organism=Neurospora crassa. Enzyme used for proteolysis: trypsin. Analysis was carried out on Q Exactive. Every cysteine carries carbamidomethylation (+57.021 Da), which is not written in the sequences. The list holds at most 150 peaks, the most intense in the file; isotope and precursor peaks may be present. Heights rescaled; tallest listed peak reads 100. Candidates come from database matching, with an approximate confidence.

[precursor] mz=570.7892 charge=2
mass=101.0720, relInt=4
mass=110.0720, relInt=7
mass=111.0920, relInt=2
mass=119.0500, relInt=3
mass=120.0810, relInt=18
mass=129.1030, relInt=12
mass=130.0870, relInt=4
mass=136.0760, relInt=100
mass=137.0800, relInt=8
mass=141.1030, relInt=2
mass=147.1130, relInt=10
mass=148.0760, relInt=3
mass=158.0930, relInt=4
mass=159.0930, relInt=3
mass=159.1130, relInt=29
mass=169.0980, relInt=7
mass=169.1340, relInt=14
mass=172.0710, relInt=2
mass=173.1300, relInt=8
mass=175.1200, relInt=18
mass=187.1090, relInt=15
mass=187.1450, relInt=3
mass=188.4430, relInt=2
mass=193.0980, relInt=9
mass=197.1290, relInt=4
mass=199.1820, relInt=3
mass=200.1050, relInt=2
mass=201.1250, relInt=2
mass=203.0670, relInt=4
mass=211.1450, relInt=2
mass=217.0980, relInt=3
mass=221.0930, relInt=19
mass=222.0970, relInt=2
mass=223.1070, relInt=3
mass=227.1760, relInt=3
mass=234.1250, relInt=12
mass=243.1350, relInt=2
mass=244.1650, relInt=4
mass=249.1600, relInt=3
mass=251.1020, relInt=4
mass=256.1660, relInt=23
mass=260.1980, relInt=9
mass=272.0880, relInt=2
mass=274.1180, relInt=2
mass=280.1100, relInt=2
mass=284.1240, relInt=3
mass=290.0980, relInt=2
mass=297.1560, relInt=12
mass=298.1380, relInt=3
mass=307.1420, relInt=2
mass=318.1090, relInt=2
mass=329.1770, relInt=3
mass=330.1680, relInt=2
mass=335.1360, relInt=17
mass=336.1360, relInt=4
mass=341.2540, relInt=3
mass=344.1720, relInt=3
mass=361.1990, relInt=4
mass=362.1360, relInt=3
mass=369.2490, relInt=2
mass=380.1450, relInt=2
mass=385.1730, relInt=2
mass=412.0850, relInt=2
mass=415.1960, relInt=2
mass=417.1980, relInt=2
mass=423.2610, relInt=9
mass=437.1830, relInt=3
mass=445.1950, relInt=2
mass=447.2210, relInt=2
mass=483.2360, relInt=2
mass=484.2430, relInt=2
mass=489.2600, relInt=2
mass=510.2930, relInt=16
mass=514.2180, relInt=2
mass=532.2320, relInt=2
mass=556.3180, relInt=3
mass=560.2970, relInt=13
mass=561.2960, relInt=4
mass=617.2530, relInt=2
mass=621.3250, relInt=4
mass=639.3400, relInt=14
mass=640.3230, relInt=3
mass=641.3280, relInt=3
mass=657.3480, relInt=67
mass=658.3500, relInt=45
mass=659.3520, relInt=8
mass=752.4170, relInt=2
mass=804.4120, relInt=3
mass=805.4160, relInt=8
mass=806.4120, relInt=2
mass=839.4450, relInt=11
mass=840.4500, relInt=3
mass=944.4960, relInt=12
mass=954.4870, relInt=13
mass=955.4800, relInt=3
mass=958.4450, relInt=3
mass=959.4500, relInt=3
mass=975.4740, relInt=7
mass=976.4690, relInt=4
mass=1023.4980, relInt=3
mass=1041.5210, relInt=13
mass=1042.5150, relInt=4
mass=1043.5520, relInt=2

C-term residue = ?
Residue: lysine (K).

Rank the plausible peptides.
VSDSIESYIK, probable, 90%

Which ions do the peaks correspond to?
136.0760  Y immonium
159.1130  a2
510.2930  y4
187.1090  b2
639.3400  y5
1041.5210  y9
954.4870  y8
129.1030  y1-H2O
839.4450  y7
147.1130  y1
260.1980  y2
423.2610  y3
137.0800  Y immonium isotope
169.0980  b2-H2O
1042.5150  y9 isotope
621.3250  y5-H2O
130.0870  y1-NH3
362.1360  int. ESY-H2O
1023.4980  y9-H2O
840.4500  y7 isotope
284.1240  b3-H2O
330.1680  int. SIE
752.4170  y6
445.1950  int. DSIE
380.1450  int. ESY
272.0880  int. SDS-H2O
417.1980  int. SIES
290.0980  int. SDS

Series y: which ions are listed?
y1, y2, y3, y4, y5, y6, y7, y8 and y9.

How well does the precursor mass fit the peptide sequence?
A theoretical m/z of 570.7928 puts the error at -6.3 ppm.

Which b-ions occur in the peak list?
b2.